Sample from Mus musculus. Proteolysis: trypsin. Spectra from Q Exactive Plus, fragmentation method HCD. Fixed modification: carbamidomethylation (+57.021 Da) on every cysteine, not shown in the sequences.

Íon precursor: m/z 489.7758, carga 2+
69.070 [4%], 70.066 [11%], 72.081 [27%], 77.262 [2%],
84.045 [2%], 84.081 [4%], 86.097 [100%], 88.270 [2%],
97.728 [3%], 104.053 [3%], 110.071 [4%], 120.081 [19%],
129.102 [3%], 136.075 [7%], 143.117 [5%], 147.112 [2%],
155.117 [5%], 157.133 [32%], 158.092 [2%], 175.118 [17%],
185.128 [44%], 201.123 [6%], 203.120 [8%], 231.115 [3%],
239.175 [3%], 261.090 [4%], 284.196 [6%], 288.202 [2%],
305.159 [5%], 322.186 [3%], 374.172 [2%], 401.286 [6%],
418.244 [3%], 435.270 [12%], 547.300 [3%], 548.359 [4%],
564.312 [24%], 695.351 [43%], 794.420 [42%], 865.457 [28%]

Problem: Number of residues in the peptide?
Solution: Peptide length = 8 residues.

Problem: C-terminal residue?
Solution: R, arginine.

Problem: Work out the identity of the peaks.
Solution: [(175.118, "y(1) +R"), (322.186, "y(2) +F"), (435.270, "y(3) +L"), (564.312, "y(4) +E"), (695.351, "y(5) +M"), (794.420, "y(6) +V"), (865.457, "y(7) +A"), (185.128, "b(2) +IA"), (284.196, "b(3) +V"), (158.092, "y(1)-NH3"), (305.159, "y(2)-NH3"), (418.244, "y(3)-NH3"), (157.133, "a(2)"), (203.120, "VM-CO internal"), (231.115, "VM internal"), (261.090, "ME internal"), (374.172, "MEL internal"), (72.081, "V immonium"), (84.045, "E-H2O immonium"), (86.097, "L/I immonium"), (104.053, "M immonium"), (120.081, "F immonium")]

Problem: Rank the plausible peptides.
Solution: IAVMELFR - 99%

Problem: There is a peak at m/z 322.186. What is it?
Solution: The signal at m/z 322.186 is annotated y(2): the last 2 residues (FR), charge 1+.

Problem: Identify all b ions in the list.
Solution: b2 and b3.